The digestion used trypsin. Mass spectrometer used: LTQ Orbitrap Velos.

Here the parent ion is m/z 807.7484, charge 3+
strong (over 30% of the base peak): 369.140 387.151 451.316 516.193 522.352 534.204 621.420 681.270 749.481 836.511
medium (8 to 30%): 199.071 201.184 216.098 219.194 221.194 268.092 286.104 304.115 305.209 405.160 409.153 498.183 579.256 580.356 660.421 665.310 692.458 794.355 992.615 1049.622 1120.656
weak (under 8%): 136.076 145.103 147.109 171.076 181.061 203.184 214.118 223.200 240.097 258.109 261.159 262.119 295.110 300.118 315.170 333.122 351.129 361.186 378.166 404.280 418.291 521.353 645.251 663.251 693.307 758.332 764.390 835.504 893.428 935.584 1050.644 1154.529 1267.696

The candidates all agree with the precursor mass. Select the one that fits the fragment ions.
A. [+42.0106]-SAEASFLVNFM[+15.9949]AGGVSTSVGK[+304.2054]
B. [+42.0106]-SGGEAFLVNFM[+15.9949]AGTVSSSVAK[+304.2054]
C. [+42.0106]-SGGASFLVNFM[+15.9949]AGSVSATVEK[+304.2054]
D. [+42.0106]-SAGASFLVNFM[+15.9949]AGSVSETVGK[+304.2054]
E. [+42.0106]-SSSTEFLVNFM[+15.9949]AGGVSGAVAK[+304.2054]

E, i.e. [+42.0106]-SSSTEFLVNFM[+15.9949]AGGVSGAVAK[+304.2054]. Matches (b and y ions) = 1 for A, 3 for B, 2 for C, 2 for D and 17 for E.

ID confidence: very strong
Annotated peaks: [(522.352, "y2"), (836.511, "y6"), (516.193, "b5-H2O"), (451.316, "y1"), (387.151, "b4-H2O"), (621.420, "y3"), (534.204, "b5"), (681.270, "b6"), (749.481, "y5"), (286.104, "b3-H2O"), (1049.622, "y9"), (794.355, "b7"), (1120.656, "y10"), (692.458, "y4"), (305.209, "tag ion"), (405.160, "b4"), (409.153, "internal-NFM[+15.9949]"), (199.071, "b2-H2O"), (216.098, "internal-SGA"), (304.115, "b3"), (893.428, "b8"), (261.159, "internal-FL"), (214.118, "internal-VN"), (935.584, "y7"), (333.122, "internal-M[+15.9949]AGG"), (1267.696, "y11"), (378.166, "internal-TEF"), (295.110, "internal-FM[+15.9949]"), (1154.529, "b10"), (262.119, "internal-NF"), (361.186, "internal-VNF"), (663.251, "b6-H2O")]